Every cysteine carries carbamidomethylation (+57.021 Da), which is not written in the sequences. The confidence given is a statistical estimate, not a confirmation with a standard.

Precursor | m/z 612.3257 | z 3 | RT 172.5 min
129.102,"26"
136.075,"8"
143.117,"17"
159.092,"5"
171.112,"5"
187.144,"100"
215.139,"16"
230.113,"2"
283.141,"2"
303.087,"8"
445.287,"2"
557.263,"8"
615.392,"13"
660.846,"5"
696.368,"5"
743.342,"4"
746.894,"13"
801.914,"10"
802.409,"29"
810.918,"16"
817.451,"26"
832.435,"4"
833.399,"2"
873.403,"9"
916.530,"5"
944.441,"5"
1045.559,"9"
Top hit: TIQTAFQEVSDGLAARK 99%
Formula: C79H131N23O27
Matched intensity: 83%
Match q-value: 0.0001
Protein: Probable efflux pump outer membrane protein TtgC (ttgC, Q88N32)
Species: Pseudomonas putida
Precursor neutral mass: 1833.955 Da
Residues whose order the peaks leave open: T1-I2, F6-Q7, E8-V9, S10-D11, G12-L13, A14-K17
Peaks accounted for:
129.102: y1-H2O
143.117: int. GL-CO
171.112: int. GL
187.144: a2
215.139: b2
230.113: int. QT
445.287: y4
615.392: y6
660.846: y12++
696.368: y13++
746.894: y14++
801.914: y15-H2O++
802.409: y15-NH3++
810.918: y15++
817.451: y8
1045.559: y10
Likely also present: RPELDFDAFWHEGSK, 3+, precursor 611.96. Ions: y5 557.263, y6 743.342, b7 873.403, b8 944.441

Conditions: Organism(s): Pseudomonas putida KT2440. The sample: strain: PaW85 (KT2440 isogenic); material: whole cells; genotype: truA deletion; medium: M9 glucose + casamino acids; time: mid-log phase. Proteins were proteolysed with trypsin. Spectrometer: LTQ Orbitrap XL.